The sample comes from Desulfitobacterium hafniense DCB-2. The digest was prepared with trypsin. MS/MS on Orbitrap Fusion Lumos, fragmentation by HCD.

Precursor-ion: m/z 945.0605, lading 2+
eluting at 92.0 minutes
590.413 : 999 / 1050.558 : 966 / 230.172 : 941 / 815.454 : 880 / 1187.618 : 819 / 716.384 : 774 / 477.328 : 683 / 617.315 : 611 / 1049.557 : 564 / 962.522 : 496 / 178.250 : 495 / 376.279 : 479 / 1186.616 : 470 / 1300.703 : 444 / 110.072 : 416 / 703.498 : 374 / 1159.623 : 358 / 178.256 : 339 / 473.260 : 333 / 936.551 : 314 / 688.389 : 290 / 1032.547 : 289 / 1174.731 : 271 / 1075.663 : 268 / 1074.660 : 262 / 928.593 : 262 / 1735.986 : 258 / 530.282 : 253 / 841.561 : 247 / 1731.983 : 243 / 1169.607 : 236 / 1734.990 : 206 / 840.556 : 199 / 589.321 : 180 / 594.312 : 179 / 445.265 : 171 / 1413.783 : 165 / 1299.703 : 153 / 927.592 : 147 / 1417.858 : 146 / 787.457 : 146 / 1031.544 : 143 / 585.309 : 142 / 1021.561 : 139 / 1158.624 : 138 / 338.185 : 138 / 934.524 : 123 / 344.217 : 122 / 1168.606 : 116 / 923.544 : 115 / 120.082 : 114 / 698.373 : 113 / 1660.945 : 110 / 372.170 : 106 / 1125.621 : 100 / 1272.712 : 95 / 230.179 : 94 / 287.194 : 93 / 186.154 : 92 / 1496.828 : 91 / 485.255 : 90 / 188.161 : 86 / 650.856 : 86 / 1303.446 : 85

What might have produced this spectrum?
[+229.1629]-GGEGSVVFSHILTK[+229.1629] - 0.99

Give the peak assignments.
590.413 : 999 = y(3) / 1050.558 : 966 = ? / 230.172 : 941 = whole tag / 815.454 : 880 = b(7) / 1187.618 : 819 = ? / 716.384 : 774 = b(6) / 477.328 : 683 = y(2) / 617.315 : 611 = b(5) / 1049.557 : 564 = b(9) / 962.522 : 496 = b(8) / 178.250 : 495 = ? / 376.279 : 479 = y(1) / 1186.616 : 470 = b(10) / 1300.703 : 444 = ? / 110.072 : 416 = imm H / 703.498 : 374 = y(4) / 1159.623 : 358 = ? / 178.256 : 339 = ? / 473.260 : 333 = b(3) / 936.551 : 314 = precursor-NH3^2 / 688.389 : 290 = a(6) / 1032.547 : 289 = ? / 1174.731 : 271 = ? / 1075.663 : 268 = y(7) 13C / 1074.660 : 262 = y(7) / 928.593 : 262 = ? / 1735.986 : 258 = ? / 530.282 : 253 = b(4) / 841.561 : 247 = ? / 1731.983 : 243 = ? / 1169.607 : 236 = ? / 1734.990 : 206 = ? / 840.556 : 199 = y(5) / 589.321 : 180 = a(5) / 594.312 : 179 = ? / 445.265 : 171 = a(3) / 1413.783 : 165 = ? / 1299.703 : 153 = b(11) / 927.592 : 147 = y(6) / 1417.858 : 146 = ? / 787.457 : 146 = a(7) / 1031.544 : 143 = b(9)-H2O / 585.309 : 142 = ? / 1021.561 : 139 = a(9) / 1158.624 : 138 = a(10) / 338.185 : 138 = internal-SHI / 934.524 : 123 = a(8) / 344.217 : 122 = b(2) / 1168.606 : 116 = b(10)-H2O / 923.544 : 115 = ? / 120.082 : 114 = imm F / 698.373 : 113 = b(6)-H2O / 1660.945 : 110 = ? / 372.170 : 106 = internal-FSH / 1125.621 : 100 = ? / 1272.712 : 95 = ? / 230.179 : 94 = ? / 287.194 : 93 = b(1) / 186.154 : 92 = ? / 1496.828 : 91 = ? / 485.255 : 90 = internal-FSHI / 188.161 : 86 = ? / 650.856 : 86 = ? / 1303.446 : 85 = ?

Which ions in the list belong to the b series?
b1, b2, b3, b4, b5, b6, b7, b8, b9, b10 and b11.

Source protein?
Cupin 2 conserved barrel domain protein (Dhaf_0788, B8FWW6), residues 15 to 28.